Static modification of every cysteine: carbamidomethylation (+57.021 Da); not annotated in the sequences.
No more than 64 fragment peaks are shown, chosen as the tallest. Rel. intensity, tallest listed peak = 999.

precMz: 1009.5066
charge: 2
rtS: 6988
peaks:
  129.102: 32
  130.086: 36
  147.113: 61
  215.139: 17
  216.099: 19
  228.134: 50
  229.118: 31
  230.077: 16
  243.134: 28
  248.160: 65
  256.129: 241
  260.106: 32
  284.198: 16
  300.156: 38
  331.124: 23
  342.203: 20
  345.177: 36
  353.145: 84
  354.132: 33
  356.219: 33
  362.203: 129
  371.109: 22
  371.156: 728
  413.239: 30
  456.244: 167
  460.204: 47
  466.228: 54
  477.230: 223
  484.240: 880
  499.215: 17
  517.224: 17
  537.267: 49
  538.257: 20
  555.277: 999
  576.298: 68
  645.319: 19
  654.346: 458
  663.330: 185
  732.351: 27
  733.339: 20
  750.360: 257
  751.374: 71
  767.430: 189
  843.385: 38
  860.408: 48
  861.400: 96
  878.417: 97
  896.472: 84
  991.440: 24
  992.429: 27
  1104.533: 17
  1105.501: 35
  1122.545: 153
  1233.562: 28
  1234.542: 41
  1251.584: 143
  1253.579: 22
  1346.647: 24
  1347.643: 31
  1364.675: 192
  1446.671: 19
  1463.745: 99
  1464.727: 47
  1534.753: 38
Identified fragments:
- y1-H2O, 129.102
- y1-NH3, 130.086
- y1, 147.113
- internal LE-CO, 215.139
- internal QS, 216.099
- a2, 228.134
- internal LD, 229.118
- internal DN, 230.077
- internal LE, 243.134
- y2, 248.160
- b2, 256.129
- internal MQ, 260.106
- internal LAV, 284.198
- internal DLA, 300.156
- internal DNT, 331.124
- internal LDL, 342.203
- y3-NH3, 345.177
- b3-H2O, 353.145
- b3-NH3, 354.132
- internal LEL, 356.219
- y3, 362.203
- b3, 371.156
- internal LDLA, 413.239
- a4, 456.244
- y4-NH3, 460.204
- b4-H2O, 466.228
- y4, 477.230
- b4, 484.240
- b5-H2O, 537.267
- b5, 555.277
- y5, 576.298
- y6-H2O, 645.319
- b6, 654.346
- y6, 663.330
- y7-H2O, 732.351
- y7-NH3, 733.339
- y7, 750.360
- b7, 767.430
- y8-H2O, 860.408
- y8-NH3, 861.400
- y8, 878.417
- b8, 896.472
- y9-NH3, 992.429
- y10-H2O, 1104.533
- y10, 1122.545
- y11, 1251.584
- y12-NH3, 1347.643
- y12, 1364.675
- y13, 1463.745
Peptide matches:
#1 [Formyl]-NLDLAVLELMQSSVDNTK (0.90)
PTMs: formylation on the N-terminus; Chemical formula: C85H144N22O32S; Backbone bonds with an ion: 15 of 17; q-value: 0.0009; Protein's organism: Homo sapiens; Observed mass: 2016.999 Da; Residues the ladder does not order: N1-L2, L9-M10

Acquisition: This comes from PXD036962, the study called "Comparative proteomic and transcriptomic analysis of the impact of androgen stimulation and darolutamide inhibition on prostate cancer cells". The material is from Homo sapiens. The sample: strain: VCaP; material: prostate cancer cell line. For digestion, trypsin was used. Peptides were fragmented with HCD and the spectra were recorded on Q Exactive Plus.